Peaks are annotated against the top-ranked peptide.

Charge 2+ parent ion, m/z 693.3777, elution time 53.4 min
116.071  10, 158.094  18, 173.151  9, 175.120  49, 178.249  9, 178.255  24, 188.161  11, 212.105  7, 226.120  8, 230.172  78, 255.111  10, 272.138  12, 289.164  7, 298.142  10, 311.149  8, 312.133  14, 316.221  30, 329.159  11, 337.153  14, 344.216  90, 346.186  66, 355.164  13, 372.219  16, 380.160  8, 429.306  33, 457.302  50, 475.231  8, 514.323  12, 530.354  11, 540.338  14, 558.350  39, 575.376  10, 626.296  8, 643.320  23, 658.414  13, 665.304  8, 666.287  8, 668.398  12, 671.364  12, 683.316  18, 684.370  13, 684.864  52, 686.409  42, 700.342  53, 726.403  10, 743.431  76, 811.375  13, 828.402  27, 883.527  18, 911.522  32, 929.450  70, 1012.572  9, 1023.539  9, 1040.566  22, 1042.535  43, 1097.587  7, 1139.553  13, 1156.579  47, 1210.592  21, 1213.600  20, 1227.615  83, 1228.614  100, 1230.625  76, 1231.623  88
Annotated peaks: y1 +R at 175.120 | y2 +N at 289.164 | y3 +G at 346.186 | y4 +E at 475.231 | y6 +PA at 643.320 | y7 +G at 700.342 | y8 +Q at 828.402 | y9 +T at 929.450 | y10 +L at 1042.535 | b1 +[+229.1629]-N at 344.216 | b2 +L at 457.302 | b3 +T at 558.350 | b4 +Q at 686.409 | b5 +G at 743.431 | b7 +PA at 911.522 | b8 +E at 1040.566 | b9 +G at 1097.587 | y1-NH3 at 158.094 | y2-NH3 at 272.138 | y3-NH3 at 329.159 | y6-NH3 at 626.296 | y7-NH3 at 683.316 | y8-NH3 at 811.375 | b3-H2O at 540.338 | b4-H2O at 668.398 | b5-NH3 at 726.403 | b8-NH3 at 1023.539 | a1 at 316.221 | a2 at 429.306 | a3 at 530.354 | a4 at 658.414 | a7 at 883.527 | a8 at 1012.572 | prec-H2O++ at 684.370 | prec-NH3++ at 684.864 | internal GPA at 226.120 | internal PAE at 298.142 | internal GPAE at 355.164 | whole tag at 230.172
Proposed peptide: [+229.1629]-NLTQGPAEGNR (prob. 0.99)
Molecular formula: C54[13C]4H97N18[15N]O20
Calculated monoisotopic mass: 1384.7262 Da
Cleavages seen: 9 of 10
Species: Desulfitobacterium hafniense
Precursor neutral mass: 1384.741 Da
Order taken from the database: P6-A7

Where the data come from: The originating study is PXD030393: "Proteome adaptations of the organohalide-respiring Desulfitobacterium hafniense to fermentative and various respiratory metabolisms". Species of origin: Desulfitobacterium hafniense DCB-2. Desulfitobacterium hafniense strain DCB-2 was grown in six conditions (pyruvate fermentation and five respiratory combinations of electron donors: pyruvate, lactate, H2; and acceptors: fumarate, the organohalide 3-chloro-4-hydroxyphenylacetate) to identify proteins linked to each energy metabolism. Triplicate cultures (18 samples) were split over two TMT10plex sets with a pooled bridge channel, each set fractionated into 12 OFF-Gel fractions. Sample details: strain: DCB-2; material: cells; extract: OFF-Gel peptide fraction; fraction: 04. Digest: trypsin. The measurements used Orbitrap Fusion Lumos as the mass spectrometer and HCD for fragmentation.